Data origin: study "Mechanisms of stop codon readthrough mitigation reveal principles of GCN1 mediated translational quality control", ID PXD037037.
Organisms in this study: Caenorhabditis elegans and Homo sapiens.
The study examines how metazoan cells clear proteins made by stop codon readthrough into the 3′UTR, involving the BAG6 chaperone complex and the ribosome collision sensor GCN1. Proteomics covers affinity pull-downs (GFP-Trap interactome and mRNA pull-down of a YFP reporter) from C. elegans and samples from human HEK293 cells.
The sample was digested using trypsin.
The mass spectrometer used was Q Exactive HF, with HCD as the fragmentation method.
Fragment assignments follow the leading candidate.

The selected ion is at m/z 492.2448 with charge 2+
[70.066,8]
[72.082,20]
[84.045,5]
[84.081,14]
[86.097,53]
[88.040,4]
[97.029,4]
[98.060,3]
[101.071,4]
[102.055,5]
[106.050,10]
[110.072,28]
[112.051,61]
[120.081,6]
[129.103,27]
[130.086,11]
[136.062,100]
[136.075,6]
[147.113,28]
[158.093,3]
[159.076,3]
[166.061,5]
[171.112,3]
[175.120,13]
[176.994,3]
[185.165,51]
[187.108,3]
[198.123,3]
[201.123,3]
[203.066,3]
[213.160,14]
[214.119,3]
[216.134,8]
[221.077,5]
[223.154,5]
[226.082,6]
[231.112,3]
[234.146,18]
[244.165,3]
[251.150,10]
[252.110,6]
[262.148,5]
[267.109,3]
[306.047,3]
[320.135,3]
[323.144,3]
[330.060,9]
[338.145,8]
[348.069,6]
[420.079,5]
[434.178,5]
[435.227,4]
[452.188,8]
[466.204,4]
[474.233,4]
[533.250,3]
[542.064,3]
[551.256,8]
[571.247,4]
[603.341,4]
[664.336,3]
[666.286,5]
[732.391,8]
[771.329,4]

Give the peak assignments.
106.050 = y1, 221.077 = y2, 571.247 = y5, 771.329 = y7, 213.160 = b2, 664.336 = b6, 88.040 = y1-H2O, 203.066 = y2-H2O, 185.165 = a2, 320.135 = internal EAH-H2O, 323.144 = internal AHN, 338.145 = internal EAH, 452.188 = internal EAHN, 466.204 = internal HNVD, 72.082 = imm(V), 84.045 = imm(E-H2O), 86.097 = imm(L/I), 102.055 = imm(E), 110.072 = imm(H)

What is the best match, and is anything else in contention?
LVEAHNVDS - near certain, 98%